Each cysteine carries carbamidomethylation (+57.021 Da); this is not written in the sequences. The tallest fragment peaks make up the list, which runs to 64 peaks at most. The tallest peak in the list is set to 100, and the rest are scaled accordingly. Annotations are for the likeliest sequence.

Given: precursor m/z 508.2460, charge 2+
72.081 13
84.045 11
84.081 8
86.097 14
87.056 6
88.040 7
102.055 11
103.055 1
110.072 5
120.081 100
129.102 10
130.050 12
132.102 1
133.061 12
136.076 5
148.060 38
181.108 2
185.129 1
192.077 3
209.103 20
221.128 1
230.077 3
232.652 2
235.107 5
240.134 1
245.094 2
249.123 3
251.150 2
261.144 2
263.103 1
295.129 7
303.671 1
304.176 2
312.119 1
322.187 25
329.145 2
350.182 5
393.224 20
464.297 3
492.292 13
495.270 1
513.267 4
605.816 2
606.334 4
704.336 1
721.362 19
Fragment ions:
148.06	y1
295.13	y2
209.10	b2
322.19	b3
393.22	b4
492.29	b5
606.33	b6
303.67	b6(2+)
721.36	b7
130.05	y1-H2O
304.18	b3-H2O
704.34	b7-NH3
181.11	a2
464.30	a5
185.13	int(LA)
230.08	int(ND)
235.11	int(DF-CO)
251.15	int(HL)
263.10	int(DF)
329.15	int(VND)
72.08	immonium V
84.05	immonium E-H2O
86.10	immonium L/I
87.06	immonium N
88.04	immonium D
102.06	immonium E
110.07	immonium H
120.08	immonium F
Suggested sequence: AHLAVNDFE, almost certain, 99%
PTMs: none; Formula: C45H66N12O15; Calculated monoisotopic mass: 1014.4771 Da; Precursor error: +0.4 ppm; Explained intensity: 85%; Backbone bonds with an ion: 7 of 8; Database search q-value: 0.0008; Order not shown by the fragments: A1-H2

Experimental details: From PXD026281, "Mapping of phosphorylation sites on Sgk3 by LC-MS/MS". Biological source: Homo sapiens. The sample: strain: HEK 293T cells (expression host); material: purified recombinant Sgk3 protein; extract: GluC digest. The enzyme used for digestion was Glu-C. Note that the instrument was Q Exactive. Multiply charged fragments may be listed at their singly charged m/z, since the data were charge-deconvoluted.